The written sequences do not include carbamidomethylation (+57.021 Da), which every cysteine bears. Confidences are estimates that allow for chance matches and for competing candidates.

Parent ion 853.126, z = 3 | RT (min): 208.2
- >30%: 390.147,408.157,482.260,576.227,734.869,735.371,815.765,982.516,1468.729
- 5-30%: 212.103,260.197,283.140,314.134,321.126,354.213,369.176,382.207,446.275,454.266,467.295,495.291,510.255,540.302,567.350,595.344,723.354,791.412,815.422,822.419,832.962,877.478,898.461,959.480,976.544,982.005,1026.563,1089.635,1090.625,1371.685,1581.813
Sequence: LPN[Deamidated]GVLPNAVLPPSLDHVYAQWR
Posterior probability: 0.90
Modified residues: deamidation on N3
Elemental formula: C119H181N31O32
Calculated mass: 2556.3489 Da
Cleavages seen: 10 of 22
Measured neutral mass: 2556.356 Da
Order not fixed by the main ion series: P2-V5, P7-A9, P13-D16, Y19-R23
Fragment annotation: 735.37 -> y12++ isotope | 734.87 -> y12++ | 1468.73 -> y12 | 482.26 -> b5 | 959.48 -> y7 | 495.29 -> PNAVL internal | 723.35 -> y5 | 454.27 -> a5 | 976.54 -> b10 | 1371.69 -> y11 | 877.48 -> b9 | 595.34 -> b6 | 382.21 -> PNAV internal | 1089.64 -> b11 | 283.14 -> PNA internal | 815.42 -> y22+++ | 822.42 -> y6 | 567.35 -> a6 | 982.01 -> y17++ | 791.41 -> y13++ | 369.18 -> PN[Deamidated]GV internal | 1581.81 -> y13 | 510.26 -> PPSLD internal | 212.10 -> PN internal

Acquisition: The sample material stems from Homo sapiens. The sample: strain: LoVo. Digestion: trypsin. Tandem mass spectra were obtained by HCD.